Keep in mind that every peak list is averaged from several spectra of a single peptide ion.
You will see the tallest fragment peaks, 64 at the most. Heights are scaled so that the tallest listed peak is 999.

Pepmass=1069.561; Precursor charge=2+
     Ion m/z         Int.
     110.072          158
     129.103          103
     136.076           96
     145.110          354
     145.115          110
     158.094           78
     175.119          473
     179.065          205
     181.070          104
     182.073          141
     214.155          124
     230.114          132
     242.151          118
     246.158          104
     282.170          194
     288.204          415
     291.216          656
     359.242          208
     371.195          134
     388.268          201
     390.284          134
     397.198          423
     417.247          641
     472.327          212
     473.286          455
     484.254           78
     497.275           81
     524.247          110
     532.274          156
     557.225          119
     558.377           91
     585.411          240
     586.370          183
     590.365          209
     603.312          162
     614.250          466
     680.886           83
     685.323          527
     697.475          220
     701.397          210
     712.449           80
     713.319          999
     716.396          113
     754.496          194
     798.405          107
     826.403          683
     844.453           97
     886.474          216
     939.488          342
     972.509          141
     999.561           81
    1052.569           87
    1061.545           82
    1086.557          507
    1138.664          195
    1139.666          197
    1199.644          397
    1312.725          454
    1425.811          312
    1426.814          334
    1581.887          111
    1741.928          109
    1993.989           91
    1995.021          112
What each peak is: y1 +R 175.119, y2 +I 288.204, y3 +E 417.247, y4 +D 532.274, y5 +A 603.312, y6 +I 716.396, y7 +Q 844.453, y8 +Q 972.509, y9 +N 1086.557, y10 +I 1199.644, y11 +L 1312.725, y12 +I 1425.811, y15 +C(+57.02)GV 1741.928, b1 +(+144.10)-H 282.170, b2 +D 397.198, b3 +C(+57.02) 557.225, b4 +G 614.250, b5 +V 713.319, b6 +I 826.403, b7 +L 939.488, b8 +I 1052.569, y1-NH3 158.094, a5 685.323, a6 798.405, int QI-CO 214.155, int QI 242.151, int INQQ 484.254, imm. H 110.072, cleaved tag 145.110, y12 13C 1426.814
Leading candidate: (+144.10)-HDC(+57.02)GVILINQQIADEIR - firm
Molecular formula: C88[13C]3H152N27[15N]O29S | Explained intensity: 61% | Cleavages seen: 16 of 16 | Residues the ladder does not order: none

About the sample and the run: The material is from Plasmodium falciparum. Fragmentation was done with HCD.